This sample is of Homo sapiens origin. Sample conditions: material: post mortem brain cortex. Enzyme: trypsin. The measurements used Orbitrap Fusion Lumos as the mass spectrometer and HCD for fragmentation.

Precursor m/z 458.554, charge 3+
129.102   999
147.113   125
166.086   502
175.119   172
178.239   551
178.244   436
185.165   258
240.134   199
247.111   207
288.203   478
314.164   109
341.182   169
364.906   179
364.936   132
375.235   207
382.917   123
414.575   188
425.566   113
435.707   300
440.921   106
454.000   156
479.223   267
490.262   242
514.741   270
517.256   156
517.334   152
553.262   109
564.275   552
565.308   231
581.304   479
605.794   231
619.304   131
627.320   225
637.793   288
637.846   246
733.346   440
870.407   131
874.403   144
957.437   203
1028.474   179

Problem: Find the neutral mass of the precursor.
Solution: The calculation (m/z − 1.00728) × 3 returns 1372.640 Da.

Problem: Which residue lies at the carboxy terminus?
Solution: R (arginine).

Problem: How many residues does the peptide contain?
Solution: 12 residues.

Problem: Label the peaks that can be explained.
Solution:
  175.119 y1
  375.235 y3
  490.262 y4
  619.304 y5
  733.346 y6
  870.407 y7
  435.707 y7++
  957.437 y8
  479.223 y8++
  1028.474 y9
  514.741 y9++
  564.275 y10++
  637.793 y11++
  247.111 b2
  605.794 y11-CH4SO++

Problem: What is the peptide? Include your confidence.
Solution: VM(ox)VASHNEDTVR
Estimated probability: 0.99
Lower-ranked matches: -

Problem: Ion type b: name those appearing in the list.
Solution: b2.